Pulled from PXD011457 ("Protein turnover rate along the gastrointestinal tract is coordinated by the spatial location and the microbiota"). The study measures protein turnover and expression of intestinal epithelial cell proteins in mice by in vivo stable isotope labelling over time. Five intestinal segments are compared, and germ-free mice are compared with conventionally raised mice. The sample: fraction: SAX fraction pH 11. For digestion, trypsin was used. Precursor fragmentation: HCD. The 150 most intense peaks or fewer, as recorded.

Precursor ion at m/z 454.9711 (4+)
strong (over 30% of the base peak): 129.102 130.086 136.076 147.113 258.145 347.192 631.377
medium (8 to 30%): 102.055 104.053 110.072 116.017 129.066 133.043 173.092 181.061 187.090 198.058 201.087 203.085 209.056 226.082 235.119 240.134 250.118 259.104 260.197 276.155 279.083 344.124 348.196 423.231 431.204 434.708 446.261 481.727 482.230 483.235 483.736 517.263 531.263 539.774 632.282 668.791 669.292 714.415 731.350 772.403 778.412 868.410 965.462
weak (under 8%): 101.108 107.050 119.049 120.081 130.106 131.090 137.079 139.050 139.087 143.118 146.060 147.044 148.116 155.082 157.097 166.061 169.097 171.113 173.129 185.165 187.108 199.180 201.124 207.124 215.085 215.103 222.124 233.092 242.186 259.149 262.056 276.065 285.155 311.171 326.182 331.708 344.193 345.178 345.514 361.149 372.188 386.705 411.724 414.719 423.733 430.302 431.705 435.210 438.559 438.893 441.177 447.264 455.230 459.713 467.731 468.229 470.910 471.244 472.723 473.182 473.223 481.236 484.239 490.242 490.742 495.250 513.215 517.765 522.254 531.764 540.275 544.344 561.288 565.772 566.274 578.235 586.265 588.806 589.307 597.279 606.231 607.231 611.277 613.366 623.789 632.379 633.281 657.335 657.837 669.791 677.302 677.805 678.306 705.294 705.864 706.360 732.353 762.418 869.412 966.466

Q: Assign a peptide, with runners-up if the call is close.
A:
1. ENYPHVRTVC[+57.0215]DVAEK - 99%

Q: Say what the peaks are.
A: 101.11 (Imm-K); 102.06 (a1); 110.07 (Imm-H); 129.10 (y1-H2O); 130.09 (y1-NH3); 130.11 (y1-H2O 13C); 131.09 (y1-NH3 13C); 133.04 (Imm-C(cam)); 136.08 (Imm-Y); 137.08 (Imm-Y 13C); 147.11 (y1); 148.12 (y1 13C); 226.08 (b2-H2O); 258.15 (y2-H2O); 259.15 (y2-H2O 13C); 276.16 (y2); 347.19 (y3); 348.20 (y3 13C); 438.56 (y11(3+)); 438.89 (y11(3+) 13C); 446.26 (y4); 447.26 (y4 13C); 470.91 (y12(3+)); 471.24 (y12(3+) 13C); 490.24 (b8-H2O(2+)); 490.74 (b8-H2O(2+) 13C); 539.77 (b9-H2O(2+)); 540.28 (b9-H2O(2+) 13C); 561.29 (y5); 588.81 (y10(2+)); 589.31 (y10(2+) 13C); 657.34 (y11(2+)); 657.84 (y11(2+) 13C); 677.30 (b11-H2O(2+)); 677.81 (b11-H2O(2+) 13C); 678.31 (b11-H2O(2+) 13C2); 705.86 (y12(2+)); 706.36 (y12(2+) 13C)

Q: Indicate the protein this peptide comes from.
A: Perilipin-3 (Plin3, Q9DBG5), residues 51 to 65.